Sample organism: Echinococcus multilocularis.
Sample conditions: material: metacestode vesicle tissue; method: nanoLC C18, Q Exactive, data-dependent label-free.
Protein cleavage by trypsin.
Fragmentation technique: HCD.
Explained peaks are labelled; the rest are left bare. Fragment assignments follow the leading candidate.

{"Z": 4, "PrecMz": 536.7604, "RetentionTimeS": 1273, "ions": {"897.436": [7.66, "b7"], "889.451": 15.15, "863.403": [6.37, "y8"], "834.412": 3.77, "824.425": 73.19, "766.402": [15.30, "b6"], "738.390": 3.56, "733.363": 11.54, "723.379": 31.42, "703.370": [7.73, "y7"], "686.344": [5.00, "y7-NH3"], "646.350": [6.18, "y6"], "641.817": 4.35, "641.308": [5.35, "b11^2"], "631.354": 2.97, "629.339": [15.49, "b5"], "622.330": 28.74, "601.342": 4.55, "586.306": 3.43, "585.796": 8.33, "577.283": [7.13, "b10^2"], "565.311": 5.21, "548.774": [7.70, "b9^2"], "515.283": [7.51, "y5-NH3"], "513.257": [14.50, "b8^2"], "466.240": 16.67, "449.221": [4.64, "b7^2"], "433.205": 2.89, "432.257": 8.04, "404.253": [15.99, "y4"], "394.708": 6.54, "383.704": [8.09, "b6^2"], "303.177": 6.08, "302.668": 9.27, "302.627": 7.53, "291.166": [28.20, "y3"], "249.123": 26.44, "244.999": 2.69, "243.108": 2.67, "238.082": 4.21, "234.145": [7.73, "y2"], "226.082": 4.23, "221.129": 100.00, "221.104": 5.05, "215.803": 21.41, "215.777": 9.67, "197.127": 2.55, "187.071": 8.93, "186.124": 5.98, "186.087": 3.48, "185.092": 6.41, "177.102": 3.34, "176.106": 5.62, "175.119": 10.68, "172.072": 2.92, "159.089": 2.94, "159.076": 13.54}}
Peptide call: MRELVHMQAGQC(cam)GNQIGSK - near certain
Elemental formula: C86H146N30O28S3 | Calculated monoisotopic mass: 2143.0085 Da | Intensity explained: 26% | Backbone bonds with an ion: 12 of 18 | Protein: Tubulin beta-3 chain (TUB-3, Q9NFZ5) | Protein positions: 1-19 | Residues the ladder does not order: M1-V5, N14-Q15, S18-K19